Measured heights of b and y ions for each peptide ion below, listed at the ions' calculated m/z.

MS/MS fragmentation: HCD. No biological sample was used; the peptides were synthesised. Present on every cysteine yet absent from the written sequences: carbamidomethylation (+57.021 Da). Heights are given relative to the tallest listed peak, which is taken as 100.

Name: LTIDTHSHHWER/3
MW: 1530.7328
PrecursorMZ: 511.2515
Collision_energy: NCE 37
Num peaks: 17
175.119 58 y1
215.139 32 b2
304.162 12 y2
314.154 5 y4++
426.199 8 y6++
490.241 47 y3
494.728 30 y7++
545.252 33 y8++
602.766 40 y9++
627.300 65 y4
659.308 32 y10++
709.832 21 y11++
764.359 70 y5
851.391 100 y6
988.450 24 y7
1089.497 8 y8
1204.524 16 y9

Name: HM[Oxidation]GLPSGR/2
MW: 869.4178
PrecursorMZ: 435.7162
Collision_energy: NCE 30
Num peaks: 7
175.119 22 y1
285.102 17 b2
416.225 37 y4
455.207 11 b4
529.309 5 y5
586.331 100 y6
733.366 29 y7

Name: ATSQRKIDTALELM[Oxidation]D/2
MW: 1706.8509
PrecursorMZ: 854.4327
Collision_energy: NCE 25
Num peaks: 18
173.092 4 b2
281.080 56 y2
394.164 55 y3
523.207 13 y4
593.333 15 b11++
636.291 14 y5
657.854 58 b12++
714.396 83 b13++
768.390 8 y13++
785.463 23 b7
787.914 100 b14++
808.376 16 y7
900.490 29 b8
1001.537 12 b9
1072.575 23 b10
1185.659 46 b11
1314.701 54 b12
1427.785 21 b13

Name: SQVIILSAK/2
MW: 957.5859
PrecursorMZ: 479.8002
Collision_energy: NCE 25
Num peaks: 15
147.113 1 y1
216.098 82 b2
218.150 2 y2
305.182 8 y3
315.166 21 b3
322.721 1 y6++
372.255 1 y7++
418.266 9 y4
428.250 4 b4
436.284 2 y8++
531.350 22 y5
541.334 2 b5
644.434 61 y6
654.419 1 b6
743.503 100 y7

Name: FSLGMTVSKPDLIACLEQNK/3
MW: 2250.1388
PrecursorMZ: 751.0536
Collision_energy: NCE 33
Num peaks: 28
147.113 28 y1
235.108 71 b2
261.156 35 y2
389.214 15 y3
396.189 8 y6++
405.213 15 b4
518.257 37 y4
536.254 6 b5
631.341 29 y5
650.832 16 y11++
714.879 18 y12++
758.395 15 y13++
791.372 46 y6
807.930 13 y14++
858.453 29 y15++
862.409 89 y7
923.974 11 y16++
952.484 47 y17++
975.493 23 y8
1009.026 14 y18++
1052.542 12 y19++
1053.024 16 b19++
1088.577 14 y9
1203.604 7 y10
1276.661 8 b12
1300.657 100 y11
1428.752 10 y12
1515.784 21 y13

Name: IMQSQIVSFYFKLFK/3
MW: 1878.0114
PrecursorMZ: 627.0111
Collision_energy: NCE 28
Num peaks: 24
147.113 13 y1
245.132 31 b2
294.181 12 y2
373.190 7 b3
407.265 8 y3
423.250 5 y6++
535.360 3 y4
540.300 17 y8++
588.281 10 b5
589.834 8 y9++
646.376 7 y10++
682.429 9 y5
701.365 10 b6
710.405 8 y11++
753.921 59 y12++
800.433 9 b7
817.951 100 y13++
845.492 16 y6
883.471 55 y14++
992.560 17 y7
1079.592 47 y8
1178.661 27 y9
1291.745 9 y10
1419.803 4 y11

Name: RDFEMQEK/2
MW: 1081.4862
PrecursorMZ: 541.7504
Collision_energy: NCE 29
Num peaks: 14
147.113 61 y1
272.135 14 b2
276.155 36 y2
340.147 6 b5++
404.214 8 y3
419.204 8 b3
468.698 2 b7++
535.254 19 y4
548.246 100 b4
679.287 90 b5
807.345 100 b6
811.365 8 y6
926.392 7 y7
936.388 80 b7